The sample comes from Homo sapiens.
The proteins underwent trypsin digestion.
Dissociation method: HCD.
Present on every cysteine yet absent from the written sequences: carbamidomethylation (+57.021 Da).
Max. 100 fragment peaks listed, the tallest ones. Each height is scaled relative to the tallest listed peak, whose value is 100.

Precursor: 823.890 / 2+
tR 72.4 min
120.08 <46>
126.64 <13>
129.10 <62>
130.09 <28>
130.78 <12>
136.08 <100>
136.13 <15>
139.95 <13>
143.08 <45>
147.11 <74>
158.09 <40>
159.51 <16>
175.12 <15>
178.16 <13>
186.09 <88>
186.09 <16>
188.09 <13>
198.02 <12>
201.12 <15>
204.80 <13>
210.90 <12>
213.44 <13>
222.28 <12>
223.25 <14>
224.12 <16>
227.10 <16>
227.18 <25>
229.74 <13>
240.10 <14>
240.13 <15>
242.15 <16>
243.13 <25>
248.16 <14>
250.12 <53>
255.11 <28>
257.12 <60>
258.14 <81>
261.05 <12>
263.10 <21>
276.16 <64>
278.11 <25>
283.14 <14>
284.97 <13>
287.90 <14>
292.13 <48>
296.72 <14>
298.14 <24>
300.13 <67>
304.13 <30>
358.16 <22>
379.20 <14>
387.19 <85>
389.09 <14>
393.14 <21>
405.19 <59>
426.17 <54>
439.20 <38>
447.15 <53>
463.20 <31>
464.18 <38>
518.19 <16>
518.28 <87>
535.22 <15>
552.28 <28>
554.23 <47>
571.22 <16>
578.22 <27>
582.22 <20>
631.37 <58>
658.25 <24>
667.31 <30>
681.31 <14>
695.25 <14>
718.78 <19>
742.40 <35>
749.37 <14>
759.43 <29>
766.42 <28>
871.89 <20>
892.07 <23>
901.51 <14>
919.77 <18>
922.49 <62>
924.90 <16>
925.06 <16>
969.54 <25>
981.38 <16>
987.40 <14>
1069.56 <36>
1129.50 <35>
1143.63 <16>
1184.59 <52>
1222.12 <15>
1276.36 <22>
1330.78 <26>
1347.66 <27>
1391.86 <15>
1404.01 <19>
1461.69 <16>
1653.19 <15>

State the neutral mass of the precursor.
Computed: 1645.765 Da. Method: (m/z − 1.00728) × 2.

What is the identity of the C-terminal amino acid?
Lysine (K)

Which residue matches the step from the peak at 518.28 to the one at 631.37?
The spacing comes out at 113.09. That corresponds to leucine or isoleucine (L/I), residue mass 113.08.

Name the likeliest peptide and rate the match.
[+43.0058]-AANYDFYQLLEEK
Probability correct: 99%

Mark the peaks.
120.08 -> Imm-F, 129.10 -> y1-H2O, 130.09 -> y1-NH3, 136.08 -> Imm-Y, 147.11 -> y1, 158.09 -> a2, 186.09 -> b2, 227.18 -> internal LL, 242.15 -> internal QL, 243.13 -> internal LE, 250.12 -> internal NY-CO, 258.14 -> y2-H2O, 263.10 -> internal DF, 276.16 -> y2, 278.11 -> internal NY, 292.13 -> internal YQ, 300.13 -> b3, 387.19 -> y3-H2O, 393.14 -> internal NYD, 405.19 -> y3, 426.17 -> internal YDF, 439.20 -> internal FYQ, 463.20 -> b4, 464.18 -> internal ANYD, 518.28 -> y4, 552.28 -> internal FYQL, 554.23 -> internal DFYQ, 578.22 -> b5, 631.37 -> y5, 742.40 -> y6-NH3, 759.43 -> y6, 922.49 -> y7, 1069.56 -> y8, 1129.50 -> b9, 1184.59 -> y9, 1347.66 -> y10, 1461.69 -> y11